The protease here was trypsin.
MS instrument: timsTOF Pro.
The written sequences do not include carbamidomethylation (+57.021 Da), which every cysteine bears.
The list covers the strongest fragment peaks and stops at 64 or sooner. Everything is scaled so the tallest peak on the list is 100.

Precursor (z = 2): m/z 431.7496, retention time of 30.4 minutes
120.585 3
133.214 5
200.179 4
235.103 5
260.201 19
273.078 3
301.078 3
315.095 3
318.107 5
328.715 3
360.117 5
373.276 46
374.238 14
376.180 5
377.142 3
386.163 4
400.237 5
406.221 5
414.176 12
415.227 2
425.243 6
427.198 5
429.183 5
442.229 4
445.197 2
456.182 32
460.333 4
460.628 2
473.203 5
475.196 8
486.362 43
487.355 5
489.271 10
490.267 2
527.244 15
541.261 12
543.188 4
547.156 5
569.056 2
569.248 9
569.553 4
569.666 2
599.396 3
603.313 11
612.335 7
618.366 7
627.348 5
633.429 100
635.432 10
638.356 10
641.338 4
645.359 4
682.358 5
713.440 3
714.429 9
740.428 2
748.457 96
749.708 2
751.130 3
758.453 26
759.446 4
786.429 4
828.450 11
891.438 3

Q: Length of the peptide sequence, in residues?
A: 7 residues long.

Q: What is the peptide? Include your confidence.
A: NDFLLIK - 0.99

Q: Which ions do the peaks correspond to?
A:
  633.429 y5+
  748.457 y6+
  373.276 y3+
  486.362 y4+
  260.201 y2+
  603.313 b5+
  489.271 int. DFLL
  360.117 b3-NH3+
  473.203 b4-NH3+
  377.142 b3+

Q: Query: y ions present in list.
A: y2, y3, y4, y5 and y6.